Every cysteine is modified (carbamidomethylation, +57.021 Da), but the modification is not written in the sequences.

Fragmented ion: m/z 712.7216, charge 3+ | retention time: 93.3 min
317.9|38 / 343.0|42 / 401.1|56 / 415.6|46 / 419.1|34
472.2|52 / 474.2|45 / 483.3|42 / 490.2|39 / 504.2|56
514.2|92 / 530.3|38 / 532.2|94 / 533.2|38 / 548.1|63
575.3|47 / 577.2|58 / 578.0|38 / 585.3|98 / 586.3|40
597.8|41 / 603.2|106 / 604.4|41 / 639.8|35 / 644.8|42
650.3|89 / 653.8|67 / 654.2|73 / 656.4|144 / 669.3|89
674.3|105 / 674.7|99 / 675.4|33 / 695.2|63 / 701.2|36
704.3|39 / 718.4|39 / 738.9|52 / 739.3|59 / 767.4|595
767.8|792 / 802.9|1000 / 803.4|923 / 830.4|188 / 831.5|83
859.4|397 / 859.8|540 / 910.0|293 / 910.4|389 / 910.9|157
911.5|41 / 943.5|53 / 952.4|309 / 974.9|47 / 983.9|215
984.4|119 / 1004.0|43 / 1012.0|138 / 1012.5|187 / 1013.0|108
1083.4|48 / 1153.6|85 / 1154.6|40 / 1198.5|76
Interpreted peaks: 401.1 b4-H2O | 419.1 b4 | 514.2 b5-H2O | 532.2 b5 | 533.2 b5 iso1 | 577.2 y11²⁺ | 585.3 b6-H2O | 586.3 b6-H2O iso1 | 603.2 b6 | 604.4 b6 iso1 | 653.8 b13²⁺ | 656.4 y19³⁺ | 674.3 y13²⁺ | 738.9 y14²⁺ | 767.8 y15²⁺ | 802.9 y16²⁺ | 830.4 y8 | 831.5 y8 iso1 | 859.8 y17²⁺ | 910.4 y18²⁺ | 943.5 y9 | 983.9 y19²⁺ | 1012.5 y20²⁺ | 1153.6 y11 | 1154.6 y11 iso1
Possible peptides:
  LGFTLAGEGHPIIPVMLGDAK, firm
PTMs: none; Molecular formula: C98H158N24O27S; Bonds covered: 11 of 20; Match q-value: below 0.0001; Precursor neutral mass: 2135.143 Da

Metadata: The sample is from Rhizobium cf. leguminosarum. Experimental condition: material: whole cell lysate; treatment: sulfoquinovose. Proteolytic enzyme: trypsin. For these measurements the instrument was LTQ Orbitrap Elite and fragmentation was done by CID. Low-resolution MS/MS; allow 0.5 m/z on fragment masses.